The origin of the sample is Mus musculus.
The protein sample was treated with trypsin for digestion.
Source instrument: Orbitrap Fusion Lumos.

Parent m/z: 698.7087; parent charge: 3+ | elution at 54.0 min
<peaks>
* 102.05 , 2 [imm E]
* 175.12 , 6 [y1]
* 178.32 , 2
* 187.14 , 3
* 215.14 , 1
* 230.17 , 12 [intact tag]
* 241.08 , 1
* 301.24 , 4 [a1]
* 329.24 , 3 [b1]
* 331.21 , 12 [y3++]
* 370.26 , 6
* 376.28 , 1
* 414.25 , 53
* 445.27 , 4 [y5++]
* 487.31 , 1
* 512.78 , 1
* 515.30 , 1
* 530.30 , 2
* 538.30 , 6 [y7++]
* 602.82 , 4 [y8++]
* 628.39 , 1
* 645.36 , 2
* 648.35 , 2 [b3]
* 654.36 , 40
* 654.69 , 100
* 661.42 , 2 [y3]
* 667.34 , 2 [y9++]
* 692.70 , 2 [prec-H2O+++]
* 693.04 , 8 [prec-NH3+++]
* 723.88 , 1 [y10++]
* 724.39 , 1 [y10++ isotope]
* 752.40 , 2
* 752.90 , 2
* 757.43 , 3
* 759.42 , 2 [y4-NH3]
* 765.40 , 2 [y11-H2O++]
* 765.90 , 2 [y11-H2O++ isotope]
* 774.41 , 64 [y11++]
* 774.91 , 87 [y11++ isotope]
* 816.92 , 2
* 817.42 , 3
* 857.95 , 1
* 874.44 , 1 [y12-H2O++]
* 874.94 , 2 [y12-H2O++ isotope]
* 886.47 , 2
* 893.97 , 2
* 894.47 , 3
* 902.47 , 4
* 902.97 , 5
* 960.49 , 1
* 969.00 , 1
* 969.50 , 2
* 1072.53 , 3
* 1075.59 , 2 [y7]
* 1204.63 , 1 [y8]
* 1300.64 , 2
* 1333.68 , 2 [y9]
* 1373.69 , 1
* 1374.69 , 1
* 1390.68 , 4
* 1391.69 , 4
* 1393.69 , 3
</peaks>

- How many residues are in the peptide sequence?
  The peptide has 13 residues.

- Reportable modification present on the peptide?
  Yes. Present: a TMT 6/10/11-plex tag on the N-terminus, dioxidation on W2 and a TMT 6/10/11-plex tag on K11.

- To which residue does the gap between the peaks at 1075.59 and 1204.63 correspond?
  Gap 129.04: glutamate (E), residue mass 129.04.

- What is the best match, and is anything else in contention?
  [TMT6plex]-VW[Dioxidation]TIEEGELDK[TMT6plex]ER
ID confidence: 0.90
Other possibilities: none found

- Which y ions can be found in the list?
  y1, y3, y5, y7, y8, y9, y10 and y11.